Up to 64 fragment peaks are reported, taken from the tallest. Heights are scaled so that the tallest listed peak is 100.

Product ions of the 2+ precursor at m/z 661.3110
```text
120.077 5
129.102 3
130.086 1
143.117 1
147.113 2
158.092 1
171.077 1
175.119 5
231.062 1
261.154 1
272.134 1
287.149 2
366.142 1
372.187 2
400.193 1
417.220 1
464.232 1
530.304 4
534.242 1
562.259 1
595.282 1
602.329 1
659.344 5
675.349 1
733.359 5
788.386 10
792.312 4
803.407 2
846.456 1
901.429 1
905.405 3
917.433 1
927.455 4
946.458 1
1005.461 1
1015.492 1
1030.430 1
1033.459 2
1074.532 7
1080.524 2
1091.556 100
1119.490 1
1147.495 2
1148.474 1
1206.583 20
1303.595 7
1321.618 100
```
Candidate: DDFREELQNR
Probability: 99%
Other candidates: none in contention
Mods: none
Molecular formula: C54H84N18O21
Calculated monoisotopic mass: 1320.6058 Da
Precursor error: +1.2 ppm
Residues whose order the peaks leave open: F3-R4
Marked peaks: y1 = 175.12; y3 = 417.22; y4 = 530.30; y5 = 659.34; y6 = 788.39; y8 = 1091.56; y9 = 1206.58; b2 = 231.06; b6 = 792.31; b7 = 905.41; b8 = 1033.46; b9 = 1147.50; y1-NH3 = 158.09; y2-NH3 = 272.13; y3-NH3 = 400.19; y7-NH3 = 927.46; y7-NH3²⁺ = 464.23; y8-NH3 = 1074.53; y9-NH3²⁺ = 595.28; a8 = 1005.46; p = 1321.62; int FREE = 562.26

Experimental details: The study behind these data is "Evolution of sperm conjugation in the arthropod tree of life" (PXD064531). Experimental condition: organism: Cuerna striata; material: spermatostyles (pooled from several males); extract: SDS-PAGE gel slice, in-gel tryptic digest; fraction: gel slice 2. Peptides were generated by digestion with trypsin. The experiment used Orbitrap Fusion Lumos as its mass spectrometer.